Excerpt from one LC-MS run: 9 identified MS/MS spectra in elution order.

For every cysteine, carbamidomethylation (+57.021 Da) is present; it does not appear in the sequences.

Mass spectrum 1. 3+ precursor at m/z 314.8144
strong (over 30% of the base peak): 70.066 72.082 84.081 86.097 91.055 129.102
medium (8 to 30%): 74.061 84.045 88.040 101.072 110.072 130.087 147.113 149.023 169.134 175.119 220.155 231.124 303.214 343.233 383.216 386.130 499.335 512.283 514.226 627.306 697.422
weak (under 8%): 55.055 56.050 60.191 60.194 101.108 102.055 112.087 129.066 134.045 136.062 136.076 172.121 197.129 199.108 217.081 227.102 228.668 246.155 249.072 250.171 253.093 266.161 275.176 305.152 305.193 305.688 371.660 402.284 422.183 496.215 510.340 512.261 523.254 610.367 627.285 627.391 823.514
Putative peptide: VTDDEHAR
Chance of being right: 0.90
Competing matches: none close
Formula: C37H59N13O16 | Residues whose order the peaks leave open: none
Labelled peaks: 72.082 immonium V | 74.061 immonium T | 84.045 immonium E-H2O | 88.040 immonium D | 102.055 immonium E | 110.072 immonium H | 112.087 immonium R-NH3 | 175.119 y_1 | 246.155 y_2 | 371.660 y_6++ | 383.216 y_3 | 422.183 y_7++ | 512.261 y_4 | 627.285 y_5

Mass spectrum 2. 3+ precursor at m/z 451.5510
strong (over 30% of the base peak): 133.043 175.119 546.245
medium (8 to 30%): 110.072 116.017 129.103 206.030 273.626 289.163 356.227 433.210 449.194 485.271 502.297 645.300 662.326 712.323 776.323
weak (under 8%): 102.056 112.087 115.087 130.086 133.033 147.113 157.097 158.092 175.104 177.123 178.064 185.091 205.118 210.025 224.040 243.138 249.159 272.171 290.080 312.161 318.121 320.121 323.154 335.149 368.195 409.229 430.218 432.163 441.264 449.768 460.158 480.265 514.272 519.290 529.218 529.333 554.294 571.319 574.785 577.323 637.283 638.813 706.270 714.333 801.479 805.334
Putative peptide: RM(ox)VEEDPAHPR
Chance of being right: 0.99
Competing matches: none close
Formula: C55H89N19O19S | Residues whose order the peaks leave open: R1-D6
Labelled peaks: 102.056 immonium E | 110.072 immonium H | 112.087 immonium R-NH3 | 158.092 y_1-NH3 | 175.119 y_1 | 205.118 y_3++ | 272.171 y_2 | 289.163 y_5++ | 409.229 y_3 | 430.218 precursor-CH4SO+++ | 480.265 y_4 | 577.323 y_5 | 712.323 b_6-CH4SO | 776.323 b_6

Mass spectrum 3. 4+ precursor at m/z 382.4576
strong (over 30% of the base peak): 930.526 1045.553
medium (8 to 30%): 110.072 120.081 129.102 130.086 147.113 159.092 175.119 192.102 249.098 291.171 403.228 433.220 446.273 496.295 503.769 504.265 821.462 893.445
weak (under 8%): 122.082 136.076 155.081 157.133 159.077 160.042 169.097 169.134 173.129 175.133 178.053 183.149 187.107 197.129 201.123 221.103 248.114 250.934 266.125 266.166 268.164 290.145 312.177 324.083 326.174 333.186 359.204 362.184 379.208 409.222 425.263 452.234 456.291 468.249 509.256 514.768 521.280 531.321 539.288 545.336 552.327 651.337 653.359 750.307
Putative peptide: QHIAALGRPDFSSK
Chance of being right: 0.99
Competing matches: none close
Formula: C67H107N21O20 | Residues whose order the peaks leave open: Q1-H2, G7-D10, F11-S13
Labelled peaks: 110.072 immonium H | 120.081 immonium F | 129.102 y_1-H2O | 130.086 y_1-NH3 | 147.113 y_1 | 248.114 b_2-H2O | 249.098 b_2-NH3 | 266.125 b_2 | 362.184 b_3-NH3 | 379.208 b_3 | 433.220 b_4-NH3 | 468.249 y_4 | 503.769 y_9++ | 521.280 b_5 | 539.288 y_10++ | 893.445 y_8

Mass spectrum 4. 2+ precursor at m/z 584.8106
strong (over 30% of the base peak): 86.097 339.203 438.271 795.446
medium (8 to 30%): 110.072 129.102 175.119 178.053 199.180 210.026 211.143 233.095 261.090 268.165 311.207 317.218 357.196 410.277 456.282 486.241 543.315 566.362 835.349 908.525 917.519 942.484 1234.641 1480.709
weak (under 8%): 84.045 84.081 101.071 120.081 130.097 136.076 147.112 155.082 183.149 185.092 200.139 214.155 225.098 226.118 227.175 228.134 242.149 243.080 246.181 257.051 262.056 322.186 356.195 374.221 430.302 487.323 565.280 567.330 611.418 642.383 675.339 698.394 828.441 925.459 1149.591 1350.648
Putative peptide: EMLPLVSSHR
Chance of being right: 0.99
Competing matches: none close
Formula: C50H85N15O15S | Residues whose order the peaks leave open: E1-M2, L5-V6, S7-H9
Labelled peaks: 84.045 immonium E-H2O | 86.097 immonium L/I | 110.072 immonium H | 175.119 y_1 | 233.095 a_2 | 243.080 b_2-H2O | 261.090 b_2 | 486.241 y_4 | 698.394 y_6 | 795.446 y_7 | 908.525 y_8

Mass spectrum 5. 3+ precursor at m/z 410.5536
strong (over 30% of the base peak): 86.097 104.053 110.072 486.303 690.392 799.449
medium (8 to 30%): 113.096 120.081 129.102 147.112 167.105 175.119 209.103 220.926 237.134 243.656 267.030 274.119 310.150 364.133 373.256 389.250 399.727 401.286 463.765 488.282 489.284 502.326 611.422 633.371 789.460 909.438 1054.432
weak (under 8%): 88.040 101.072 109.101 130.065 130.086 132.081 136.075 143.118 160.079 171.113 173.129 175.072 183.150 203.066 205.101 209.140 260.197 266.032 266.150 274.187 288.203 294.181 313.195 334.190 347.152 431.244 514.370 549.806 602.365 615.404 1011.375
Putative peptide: MTAHVGFPTLR
Chance of being right: 0.99
Competing matches: none close
Formula: C55H88N16O14S | Residues whose order the peaks leave open: T2-A3
Labelled peaks: 86.097 immonium L/I | 104.053 immonium M | 110.072 immonium H | 120.081 immonium F | 175.119 y_1 | 205.101 a_2 | 209.103 AH internal | 209.140 HV-CO internal | 237.134 HV internal | 243.656 y_4++ | 288.203 y_2 | 310.150 TAH internal | 389.250 y_3 | 463.765 y_8++ | 486.303 y_4 | 549.806 y_10++ | 633.371 y_5 | 690.392 y_6 | 789.460 y_7

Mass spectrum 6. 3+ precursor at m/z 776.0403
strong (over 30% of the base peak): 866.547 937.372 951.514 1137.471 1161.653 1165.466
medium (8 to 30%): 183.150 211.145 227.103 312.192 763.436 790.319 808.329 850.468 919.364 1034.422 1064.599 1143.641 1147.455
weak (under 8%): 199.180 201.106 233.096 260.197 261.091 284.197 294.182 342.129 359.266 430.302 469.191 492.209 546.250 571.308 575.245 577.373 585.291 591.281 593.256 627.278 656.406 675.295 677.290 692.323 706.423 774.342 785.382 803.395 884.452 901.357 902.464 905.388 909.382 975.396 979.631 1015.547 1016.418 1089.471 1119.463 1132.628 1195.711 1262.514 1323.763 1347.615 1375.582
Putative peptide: EMFREDEPMPLTSGEFAVLK
Chance of being right: 0.99
Competing matches: none close
Formula: C103H160N24O33S2 | Residues whose order the peaks leave open: E1-M2, F3-D6, G14-E15, L19-K20
Labelled peaks: 183.150 PL-CO internal | 211.145 PL internal | 227.103 EP internal | 233.096 a_2 | 260.197 y_2 | 261.091 b_2 | 284.197 AVL internal | 294.182 PLT-H2O internal | 312.192 PLT internal | 342.129 DEP internal | 359.266 y_3 | 430.302 y_4 | 469.191 b_7++ | 546.250 b_4-H2O | 577.373 y_5 | 585.291 PLTSGE internal | 675.295 b_5-H2O | 763.436 y_7 | 790.319 b_6-H2O | 808.329 b_6 | 850.468 y_8 | 909.382 a_7 | 919.364 b_7-H2O | 937.372 b_7 | 951.514 y_9 | 1016.418 b_8-H2O | 1034.422 b_8 | 1064.599 y_10 | 1137.471 a_9 | 1143.641 y_11-H2O | 1147.455 b_9-H2O | 1161.653 y_11 | 1165.466 b_9 | 1262.514 b_10

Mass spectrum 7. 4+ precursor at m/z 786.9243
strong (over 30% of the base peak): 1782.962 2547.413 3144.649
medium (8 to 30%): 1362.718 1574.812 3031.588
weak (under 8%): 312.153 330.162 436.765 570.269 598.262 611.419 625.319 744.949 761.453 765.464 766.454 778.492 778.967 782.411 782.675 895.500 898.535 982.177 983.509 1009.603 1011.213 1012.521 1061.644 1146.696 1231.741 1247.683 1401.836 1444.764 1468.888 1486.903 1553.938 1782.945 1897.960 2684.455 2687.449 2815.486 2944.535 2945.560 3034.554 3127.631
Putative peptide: ISEMHPALRLVDPQIQLAVTRMENAVGR
Chance of being right: 0.90
Competing matches: none close
Formula: C135H230N42O40S2 | Residues whose order the peaks leave open: P6-V11, P13-I15, Q16-R28
Labelled peaks: 312.153 b_3-H2O | 330.162 b_3 | 570.269 a_5 | 598.262 b_5 | 782.411 precursor-H2O++++ | 782.675 precursor-NH3++++ | 895.500 y_24+++ | 982.177 y_26+++ | 1011.213 y_27+++ | 1247.683 b_11 | 1362.718 b_12 | 1444.764 y_13 | 1782.962 y_16 | 1897.960 y_17 | 2547.413 y_23 | 2684.455 y_24 | 2815.486 y_25 | 2944.535 y_26 | 2945.560 y_26 13C | 3031.588 y_27 | 3144.649 precursor

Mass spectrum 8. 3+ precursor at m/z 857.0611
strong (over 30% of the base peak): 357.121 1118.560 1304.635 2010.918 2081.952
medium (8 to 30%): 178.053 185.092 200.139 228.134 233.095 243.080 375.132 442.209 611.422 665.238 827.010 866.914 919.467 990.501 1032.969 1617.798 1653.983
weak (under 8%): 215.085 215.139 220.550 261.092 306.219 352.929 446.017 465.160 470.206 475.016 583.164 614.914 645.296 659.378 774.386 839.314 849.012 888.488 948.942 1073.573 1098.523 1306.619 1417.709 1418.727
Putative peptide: EMNIADYDAELWQAMEQEKVR
Chance of being right: 0.99
Competing matches: none close
Formula: C110H169N29O38S2 | Residues whose order the peaks leave open: E1-M2, D6-Y7, A9-E10, M15-E16, Q17-R21
Labelled peaks: 200.139 NI-CO internal | 228.134 NI internal | 233.095 a_2 | 243.080 b_2-H2O | 261.092 b_2 | 357.121 b_3-H2O | 375.132 b_3 | 465.160 ADYD internal | 470.206 b_4-H2O | 659.378 y_5 | 866.914 y_14++ | 919.467 y_7 | 990.501 y_8 | 1032.969 y_17-NH3++ | 1118.560 y_9 | 1304.635 y_10 | 1417.709 y_11 | 1617.798 y_13 | 2010.918 y_16 | 2081.952 y_17

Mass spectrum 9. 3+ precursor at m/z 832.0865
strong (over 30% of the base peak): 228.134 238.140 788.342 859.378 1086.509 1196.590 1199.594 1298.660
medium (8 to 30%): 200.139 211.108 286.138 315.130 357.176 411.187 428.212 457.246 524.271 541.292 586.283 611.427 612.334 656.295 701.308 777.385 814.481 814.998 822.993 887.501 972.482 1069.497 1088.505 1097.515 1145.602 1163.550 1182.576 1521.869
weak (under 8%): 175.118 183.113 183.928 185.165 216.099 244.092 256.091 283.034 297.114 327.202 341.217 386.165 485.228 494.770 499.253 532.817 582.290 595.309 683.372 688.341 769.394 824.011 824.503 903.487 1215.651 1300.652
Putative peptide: LNEALAAQGDNVVINLASDEYFK
Chance of being right: 0.99
Competing matches: none close
Formula: C110H172N28O38 | Residues whose order the peaks leave open: L1-N2, Q8-N11, N15-L16, Y21-K23
Labelled peaks: 200.139 a_2 | 211.108 b_2-NH3 | 216.099 NE-CO internal | 228.134 b_2 | 244.092 NE internal | 315.130 NEA internal | 327.202 VIN internal | 341.217 INL internal | 357.176 b_3 | 386.165 y_6-NH3++ | 411.187 b_4-NH3 | 428.212 b_4 | 457.246 y_3 | 524.271 b_5-NH3 | 541.292 b_5 | 586.283 y_4 | 595.309 b_6-NH3 | 612.334 b_6 | 683.372 b_7 | 701.308 y_5 | 788.342 y_6 | 859.378 y_7 | 1069.497 y_9-NH3 | 1086.509 y_9 | 1097.515 b_11 | 1182.576 y_10-NH3 | 1196.590 b_12 | 1199.594 y_10 | 1298.660 y_11

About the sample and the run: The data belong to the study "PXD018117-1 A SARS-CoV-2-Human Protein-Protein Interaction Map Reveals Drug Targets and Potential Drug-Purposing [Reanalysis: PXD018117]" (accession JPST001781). Tagged SARS-CoV-2 proteins expressed in human cells, affinity purified with interacting host proteins, digested and analysed by LC-MS/MS on a Q Exactive Plus; results processed with MaxQuant. Protease: trypsin. What were the spectra measured on? Q Exactive Plus.